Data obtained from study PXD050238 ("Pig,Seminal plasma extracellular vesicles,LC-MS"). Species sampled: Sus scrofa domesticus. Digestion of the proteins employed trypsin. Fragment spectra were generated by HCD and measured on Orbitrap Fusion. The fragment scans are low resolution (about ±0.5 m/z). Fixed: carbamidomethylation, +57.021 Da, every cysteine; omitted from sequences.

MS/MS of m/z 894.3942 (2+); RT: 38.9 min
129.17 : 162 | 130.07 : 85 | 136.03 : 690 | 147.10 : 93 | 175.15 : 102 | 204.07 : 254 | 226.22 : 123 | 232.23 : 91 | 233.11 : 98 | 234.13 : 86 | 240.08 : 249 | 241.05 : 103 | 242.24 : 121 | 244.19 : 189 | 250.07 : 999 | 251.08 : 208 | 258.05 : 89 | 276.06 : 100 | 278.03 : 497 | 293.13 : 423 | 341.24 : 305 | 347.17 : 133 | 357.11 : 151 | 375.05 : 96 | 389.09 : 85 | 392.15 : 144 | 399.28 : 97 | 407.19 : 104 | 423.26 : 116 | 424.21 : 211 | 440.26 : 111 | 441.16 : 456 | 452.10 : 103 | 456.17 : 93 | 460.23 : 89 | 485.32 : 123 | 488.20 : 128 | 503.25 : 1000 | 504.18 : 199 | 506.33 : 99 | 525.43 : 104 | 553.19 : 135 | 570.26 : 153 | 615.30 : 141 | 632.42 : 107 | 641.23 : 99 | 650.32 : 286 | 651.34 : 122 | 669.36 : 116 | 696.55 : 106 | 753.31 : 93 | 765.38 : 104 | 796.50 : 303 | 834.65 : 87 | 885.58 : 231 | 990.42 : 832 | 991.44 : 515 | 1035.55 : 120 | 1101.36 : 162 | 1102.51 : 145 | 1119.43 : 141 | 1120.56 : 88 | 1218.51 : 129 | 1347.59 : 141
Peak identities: y5+ (503.25), a2+ (250.07), y9+ (990.42), imm(Y) (136.03), y9+ isotope (991.44), b2+ (278.03), b3+ (441.16), y6+ (650.32), precursor-H2O++ (885.58), b3-NH3+ (424.21), y5+ isotope (504.18), y1-H2O+ (129.17), b4+ (570.26), y10+ (1119.43), y12+ (1347.59), b4-NH3+ (553.19), y11+ (1218.51), b5+ (669.36), y7+ (765.38), a5+ (641.23), y1+ (147.10), y10+ isotope (1120.56)
Top hit: NYYEVEPQDFPGSDK
How sure: 99%
Theoretical neutral mass: 1786.7686 Da
Mass error: +2.9 ppm
Protein: Beta-hexosaminidase subunit beta (HEXB, Q29548)
Taxon: Sus scrofa
Observed mass: 1786.774 Da
Residues the ladder does not order: N1-Y2, P7-Q8, P11-D14